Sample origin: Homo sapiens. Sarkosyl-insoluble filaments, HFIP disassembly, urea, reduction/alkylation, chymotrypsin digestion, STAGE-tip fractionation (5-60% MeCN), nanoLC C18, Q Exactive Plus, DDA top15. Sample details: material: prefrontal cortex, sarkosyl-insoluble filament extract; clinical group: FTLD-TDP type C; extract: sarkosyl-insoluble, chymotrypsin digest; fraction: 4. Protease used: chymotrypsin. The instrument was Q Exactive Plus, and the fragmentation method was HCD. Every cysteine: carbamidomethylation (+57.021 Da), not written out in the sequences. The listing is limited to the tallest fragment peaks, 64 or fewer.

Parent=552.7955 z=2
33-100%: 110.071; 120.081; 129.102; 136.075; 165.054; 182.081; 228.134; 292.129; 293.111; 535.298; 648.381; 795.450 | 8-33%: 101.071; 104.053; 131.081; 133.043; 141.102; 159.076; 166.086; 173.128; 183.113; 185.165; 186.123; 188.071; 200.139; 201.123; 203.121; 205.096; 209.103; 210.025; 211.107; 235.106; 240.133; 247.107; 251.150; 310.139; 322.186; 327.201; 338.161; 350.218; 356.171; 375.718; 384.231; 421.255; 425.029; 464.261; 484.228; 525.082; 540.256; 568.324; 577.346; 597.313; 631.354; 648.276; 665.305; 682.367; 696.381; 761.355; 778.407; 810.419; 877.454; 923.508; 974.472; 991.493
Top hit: INVIHAFQY
Conf.: 99%
Calculated monoisotopic mass: 1103.5764 Da; Share of listed intensity explained: 62%; Backbone bonds with an ion: 8 of 8; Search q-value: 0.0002; Protein: Myelin proteolipid protein (PLP1, P60201); Location: 62-70; Species: Homo sapiens; Order not shown by the fragments: none
Annotated peaks:
y1 182.081
y2 310.139
y5 665.305
y7 877.454
y8 991.493
b2 228.134
b3 327.201
b5 577.346
b6 648.381
b7 795.450
b8 923.508
y2-H2O 292.129
y2-NH3 293.111
y5-NH3 648.276
y6-NH3 761.355
y8-NH3 974.472
b2-NH3 211.107
b6-NH3 631.354
a2 200.139
internal-HA 209.103
internal-IH 251.150
internal-IHA 322.186
internal-VIH 350.218
internal-HAF 356.171
internal-VIHA 421.255
internal-NVIH 464.261
internal-HAFQ 484.228
Imm-Q 101.071
Imm-H 110.071
Imm-F 120.081
Imm-Y 136.075